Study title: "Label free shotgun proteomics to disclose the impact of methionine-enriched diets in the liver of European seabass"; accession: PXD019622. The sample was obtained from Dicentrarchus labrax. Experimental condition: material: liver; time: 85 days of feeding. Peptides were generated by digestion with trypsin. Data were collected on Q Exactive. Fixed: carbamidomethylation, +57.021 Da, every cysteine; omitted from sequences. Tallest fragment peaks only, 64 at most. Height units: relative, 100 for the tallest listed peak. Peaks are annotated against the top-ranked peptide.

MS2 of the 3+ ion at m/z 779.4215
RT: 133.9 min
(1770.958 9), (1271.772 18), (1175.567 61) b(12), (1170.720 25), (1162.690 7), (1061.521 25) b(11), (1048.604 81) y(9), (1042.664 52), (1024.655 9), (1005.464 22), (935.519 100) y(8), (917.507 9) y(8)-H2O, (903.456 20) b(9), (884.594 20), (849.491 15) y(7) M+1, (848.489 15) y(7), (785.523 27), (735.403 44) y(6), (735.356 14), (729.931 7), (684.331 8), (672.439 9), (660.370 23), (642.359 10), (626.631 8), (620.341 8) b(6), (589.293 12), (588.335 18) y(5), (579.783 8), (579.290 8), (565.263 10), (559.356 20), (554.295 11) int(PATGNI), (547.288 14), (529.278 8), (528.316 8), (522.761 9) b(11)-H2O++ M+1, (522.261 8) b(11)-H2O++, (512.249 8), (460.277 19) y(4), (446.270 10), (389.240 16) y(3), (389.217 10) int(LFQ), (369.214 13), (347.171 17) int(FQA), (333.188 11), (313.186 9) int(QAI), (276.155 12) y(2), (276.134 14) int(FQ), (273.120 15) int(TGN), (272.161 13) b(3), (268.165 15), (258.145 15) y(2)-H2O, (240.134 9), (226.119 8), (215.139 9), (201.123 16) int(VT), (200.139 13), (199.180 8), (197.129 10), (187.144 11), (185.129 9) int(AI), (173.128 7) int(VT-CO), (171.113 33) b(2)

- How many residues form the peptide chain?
  Residues: 22.

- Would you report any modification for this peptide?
  Modifications to report: none.

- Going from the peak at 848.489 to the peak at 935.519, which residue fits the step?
  The two peaks differ by 87.030; this matches serine (S), residue mass 87.032.

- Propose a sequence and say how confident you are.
  AVTGYKDPATGNIISLFQAIEK
Est. probability: 0.99

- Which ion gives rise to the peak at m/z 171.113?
  Ion b(2) is the peak at m/z 171.113: the first 2 residues (AV), charge 1+.

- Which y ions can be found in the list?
  y2, y3, y4, y5, y6, y7, y8 and y9.